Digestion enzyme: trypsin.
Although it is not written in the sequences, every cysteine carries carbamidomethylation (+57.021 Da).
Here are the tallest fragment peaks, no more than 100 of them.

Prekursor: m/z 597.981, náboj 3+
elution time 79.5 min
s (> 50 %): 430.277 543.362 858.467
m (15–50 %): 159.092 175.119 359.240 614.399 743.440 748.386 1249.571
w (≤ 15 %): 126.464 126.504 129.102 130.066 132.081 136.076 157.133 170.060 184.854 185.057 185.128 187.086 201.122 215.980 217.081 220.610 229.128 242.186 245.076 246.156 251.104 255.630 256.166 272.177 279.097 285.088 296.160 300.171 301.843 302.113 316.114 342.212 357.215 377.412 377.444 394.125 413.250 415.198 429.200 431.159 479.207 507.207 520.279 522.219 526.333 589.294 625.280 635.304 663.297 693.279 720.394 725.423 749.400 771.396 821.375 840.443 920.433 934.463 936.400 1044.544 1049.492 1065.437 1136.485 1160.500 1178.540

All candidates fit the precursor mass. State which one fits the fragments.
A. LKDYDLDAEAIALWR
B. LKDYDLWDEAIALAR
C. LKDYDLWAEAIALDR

Option B: LKDYDLWDEAIALAR. Matched b and y ion counts: 9 for A, 18 for B and 9 for C.

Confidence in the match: 0.98
Peak identities:
* 175.119 = y1
* 246.156 = y2
* 359.240 = y3
* 430.277 = y4
* 543.362 = y5
* 614.399 = y6
* 743.440 = y7
* 858.467 = y8
* 1044.544 = y9
* 242.186 = b2
* 357.215 = b3
* 520.279 = b4
* 635.304 = b5
* 748.386 = b6
* 934.463 = b7
* 1049.492 = b8
* 1178.540 = b9
* 1249.571 = b10
* 229.128 = y2-NH3
* 342.212 = y3-NH3
* 413.250 = y4-NH3
* 526.333 = y5-NH3
* 725.423 = y7-H2O
* 720.394 = a6
* 157.133 = internal-AI-CO
* 185.128 = internal-AI
* 217.081 = internal-DE-CO
* 245.076 = internal-DE
* 251.104 = internal-DY-CO
* 256.166 = internal-AIA
* 272.177 = internal-LW-CO
* 279.097 = internal-DY
* 300.171 = internal-LW
* 302.113 = internal-WD
* 316.114 = internal-DEA
* 394.125 = internal-DYD
* 415.198 = internal-DLW
* 429.200 = internal-DEAI
* 431.159 = internal-WDE
* 507.207 = internal-DYDL
* 522.219 = internal-KDYD
* 136.076 = Y immonium
* 159.092 = W immonium